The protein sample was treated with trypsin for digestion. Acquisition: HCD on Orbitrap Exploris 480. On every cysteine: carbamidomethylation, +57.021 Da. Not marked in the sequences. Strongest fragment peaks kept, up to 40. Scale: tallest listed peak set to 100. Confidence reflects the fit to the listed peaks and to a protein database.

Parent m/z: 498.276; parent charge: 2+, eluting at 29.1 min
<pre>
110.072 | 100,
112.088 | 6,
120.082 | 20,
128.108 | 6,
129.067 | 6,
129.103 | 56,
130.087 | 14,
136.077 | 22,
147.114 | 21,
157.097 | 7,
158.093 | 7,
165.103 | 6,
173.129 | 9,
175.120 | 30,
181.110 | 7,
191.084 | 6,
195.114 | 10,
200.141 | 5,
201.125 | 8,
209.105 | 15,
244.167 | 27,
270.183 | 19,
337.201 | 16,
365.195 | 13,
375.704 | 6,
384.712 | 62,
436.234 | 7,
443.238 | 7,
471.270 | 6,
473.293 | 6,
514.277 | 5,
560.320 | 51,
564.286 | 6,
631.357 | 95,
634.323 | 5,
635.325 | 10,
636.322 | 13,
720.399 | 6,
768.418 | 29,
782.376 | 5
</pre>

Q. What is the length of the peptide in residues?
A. Number of residues: 10.

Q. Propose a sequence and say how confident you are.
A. AGVHASLNAR 99%

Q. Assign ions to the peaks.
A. imm H 110.072, imm R-NH3 112.088, b2 129.067, internal GV-CO 129.103, internal GV 157.097, y1-NH3 158.093, internal SL-CO 173.129, y1 175.120, internal HA-CO 181.110, a3 200.141, internal SL 201.125, internal HA 209.105, a4 337.201, b4 365.195, b8(2+) 375.704, y7(2+) 384.712, b5 436.234, y5 560.320, y6 631.357, y7 768.418

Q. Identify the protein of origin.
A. DNA replication licensing factor MCM3 (101738840, A0A8R2AGM5), residues 434 to 443.

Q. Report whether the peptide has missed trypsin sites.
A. Missed cleavages: none.

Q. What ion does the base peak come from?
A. m/z: 110.072 | Ion: imm H | Description: the immonium ion of histidine

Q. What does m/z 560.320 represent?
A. The ion y5 gives the peak at m/z 560.320; it corresponds to the last 5 residues (SLNAR), charge 1+.